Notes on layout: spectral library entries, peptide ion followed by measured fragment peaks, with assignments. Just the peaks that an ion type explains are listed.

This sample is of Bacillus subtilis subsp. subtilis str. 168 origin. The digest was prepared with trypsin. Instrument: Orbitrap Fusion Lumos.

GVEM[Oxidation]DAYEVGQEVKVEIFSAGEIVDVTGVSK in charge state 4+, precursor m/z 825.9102
187.071	69	internal-DA
215.139	55	internal-EI-CO
234.145	185	y2
243.134	114	internal-EI
345.141	59	internal-SAGE
390.235	173	y4
491.283	150	y5
590.352	134	y6
705.378	608	y7
782.304	51	b7
804.446	999	y8
821.659	65	prec-NH3⁴⁺
890.409	86	b16²⁺
890.911	129	b16²⁺+i
911.346	65	b8
917.531	261	y9
946.951	127	b17²⁺
1010.414	89	b9
1020.487	117	b18²⁺
1046.576	61	y10
1064.002	70	b19²⁺
1090.514	72	b20-H2O²⁺
1099.518	52	b20²⁺
1103.595	199	y11
1128.030	107	b21²⁺
1174.633	57	y12
1184.048	69	b22-NH3²⁺
1192.552	312	b22²⁺
Confidence: 0.99

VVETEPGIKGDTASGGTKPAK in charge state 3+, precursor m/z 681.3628
129.102	44	y1-H2O
171.149	620	a2
199.144	372	b2
201.123	21	y2-NH3
213.087	22	internal-ET-H2O
229.118	35	internal-VE
231.097	28	internal-ET
268.165	29	internal-PGI
312.155	25	internal-VET-H2O
315.203	125	y3
328.187	96	b3
330.166	15	internal-VET
342.130	36	internal-ETE-H2O
360.140	20	internal-ETE
373.214	55	y8²⁺
396.260	26	internal-PGIK
411.224	40	b4-H2O
429.234	55	b4
443.297	18	y4
459.208	21	internal-VETE
459.257	17	y10²⁺
530.282	25	a5
540.266	91	b5-H2O
558.277	76	b5
572.304	16	y18³⁺
609.327	55	y13²⁺
615.318	150	y19³⁺
648.341	79	y20³⁺
658.388	61	y7
675.360	102	prec-H2O³⁺
675.695	140	prec-H2O³⁺+i
694.379	30	y15²⁺
733.902	51	y16-H2O²⁺
734.403	52	y16-H2O²⁺+i
742.906	874	y16²⁺
745.420	83	y8
798.422	45	y17-H2O²⁺
798.924	50	y17-H2O²⁺+i
807.427	121	y17²⁺
816.458	21	y9
857.951	344	y18²⁺
904.462	18	b19-NH3²⁺
904.961	24	b19-NH3²⁺+i
913.467	179	y19-H2O²⁺
917.505	23	y10
922.472	999	y19²⁺
963.001	15	y20-H2O²⁺
972.007	177	y20²⁺
1089.552	58	y12
1217.646	29	y13
Confidence: 0.99